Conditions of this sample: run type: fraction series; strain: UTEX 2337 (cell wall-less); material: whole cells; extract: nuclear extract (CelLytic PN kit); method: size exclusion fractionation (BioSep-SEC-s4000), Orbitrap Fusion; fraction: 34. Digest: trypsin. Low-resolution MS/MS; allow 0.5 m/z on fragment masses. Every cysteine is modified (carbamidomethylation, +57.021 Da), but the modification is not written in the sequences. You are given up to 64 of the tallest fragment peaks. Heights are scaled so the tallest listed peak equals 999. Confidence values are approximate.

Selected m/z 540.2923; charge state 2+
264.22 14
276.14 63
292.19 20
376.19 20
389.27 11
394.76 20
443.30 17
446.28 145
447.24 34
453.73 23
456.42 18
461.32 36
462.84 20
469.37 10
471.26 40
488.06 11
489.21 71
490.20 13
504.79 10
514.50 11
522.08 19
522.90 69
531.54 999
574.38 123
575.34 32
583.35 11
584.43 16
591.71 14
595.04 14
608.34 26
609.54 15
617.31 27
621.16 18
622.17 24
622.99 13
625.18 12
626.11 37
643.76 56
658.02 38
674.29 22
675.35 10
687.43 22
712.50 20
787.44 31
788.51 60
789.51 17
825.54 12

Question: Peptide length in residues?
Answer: 9 amino acid residues.

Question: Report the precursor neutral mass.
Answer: Take the m/z, subtract 1.00728, multiply what remains by 2, and you get 1078.570 Da.

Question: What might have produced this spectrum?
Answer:
1) QYTIQGLTR [99%]

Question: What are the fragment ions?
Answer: {"y(2)": 276.14, "y(7)^2+": 394.76, "y(4)": 446.28, "y(4) M+1": 447.24, "b(4)-17": 489.21, "b(4)-17 M+1": 490.20, "prec-18^2+": 531.54, "y(5)": 574.38, "y(5) M+1": 575.34, "b(5)-17": 617.31, "b(6)-17": 674.29, "b(6)-17 M+1": 675.35, "y(6)": 687.43, "b(7)-17": 787.44, "y(7)": 788.51, "y(7) M+1": 789.51}

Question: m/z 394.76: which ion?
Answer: For m/z 394.76, the assignment is y(7)^2+: the last 7 residues (TIQGLTR), charge 2+.